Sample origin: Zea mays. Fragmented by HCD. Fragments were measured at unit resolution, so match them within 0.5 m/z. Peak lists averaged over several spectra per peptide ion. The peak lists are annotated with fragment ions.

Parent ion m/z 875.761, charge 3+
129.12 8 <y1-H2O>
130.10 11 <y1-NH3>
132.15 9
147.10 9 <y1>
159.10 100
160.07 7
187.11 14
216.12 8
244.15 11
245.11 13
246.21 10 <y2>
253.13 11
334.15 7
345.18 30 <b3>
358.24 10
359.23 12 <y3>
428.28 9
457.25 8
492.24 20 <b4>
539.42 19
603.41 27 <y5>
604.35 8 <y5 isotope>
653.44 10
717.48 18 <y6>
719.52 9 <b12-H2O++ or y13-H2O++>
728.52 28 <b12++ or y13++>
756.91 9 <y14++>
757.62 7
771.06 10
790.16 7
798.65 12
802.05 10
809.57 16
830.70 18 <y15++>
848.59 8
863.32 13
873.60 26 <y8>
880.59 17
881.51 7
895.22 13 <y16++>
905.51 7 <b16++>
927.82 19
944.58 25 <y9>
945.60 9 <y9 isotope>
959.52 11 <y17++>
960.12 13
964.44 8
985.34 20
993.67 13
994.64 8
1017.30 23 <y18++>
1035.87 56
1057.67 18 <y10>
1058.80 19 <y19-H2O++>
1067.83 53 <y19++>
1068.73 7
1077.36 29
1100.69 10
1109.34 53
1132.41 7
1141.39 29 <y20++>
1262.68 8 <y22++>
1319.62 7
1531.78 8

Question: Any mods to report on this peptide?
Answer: The answer is yes: oxidation on M4 and oxidation on M20.

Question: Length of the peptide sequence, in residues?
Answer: It has 23 residues.

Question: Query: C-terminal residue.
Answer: K, that is, lysine.

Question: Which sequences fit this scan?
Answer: TGWM[+15.9949]TDEEFGREILAGVNPM[+15.9949]LVK
Confidence: almost certain, 99%